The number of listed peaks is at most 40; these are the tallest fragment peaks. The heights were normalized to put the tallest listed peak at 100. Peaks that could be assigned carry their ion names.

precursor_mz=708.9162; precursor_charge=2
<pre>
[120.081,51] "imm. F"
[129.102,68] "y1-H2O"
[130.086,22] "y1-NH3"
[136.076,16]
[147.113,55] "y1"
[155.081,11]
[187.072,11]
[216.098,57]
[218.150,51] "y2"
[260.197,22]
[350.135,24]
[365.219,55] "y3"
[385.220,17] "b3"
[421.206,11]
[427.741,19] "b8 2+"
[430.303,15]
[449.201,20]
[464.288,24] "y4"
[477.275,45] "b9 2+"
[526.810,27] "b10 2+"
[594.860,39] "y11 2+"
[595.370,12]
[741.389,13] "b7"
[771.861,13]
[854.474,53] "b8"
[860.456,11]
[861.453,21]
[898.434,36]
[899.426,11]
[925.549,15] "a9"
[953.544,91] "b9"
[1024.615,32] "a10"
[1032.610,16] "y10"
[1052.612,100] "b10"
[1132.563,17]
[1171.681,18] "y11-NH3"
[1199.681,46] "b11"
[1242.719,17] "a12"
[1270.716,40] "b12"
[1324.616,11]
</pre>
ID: LDRPTTGIVVFAK - near certain
Mods: none
Molecular formula: C65H109N17O18
Precursor error: +3.0 ppm
Backbone bonds with an ion: 8 of 12
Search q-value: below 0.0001
From protein: Pseudouridine synthase (Celly_2674, F0RAC8)
Residues: 68-80
Taxon: Cellulophaga lytica
Residues the ladder does not order: L1-D2, P4-G7

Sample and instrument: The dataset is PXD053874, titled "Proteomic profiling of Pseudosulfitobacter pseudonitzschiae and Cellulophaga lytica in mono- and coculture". Species in the dataset: Cellulophaga lytica and Pseudosulfitobacter pseudonitzschiae. Conditions of this sample: material: cells from agar colonies; medium: RMAR agar (1.2% agar). Peptides were produced with trypsin as the protease. Recorded with HCD fragmentation (instrument: Orbitrap Exploris 480).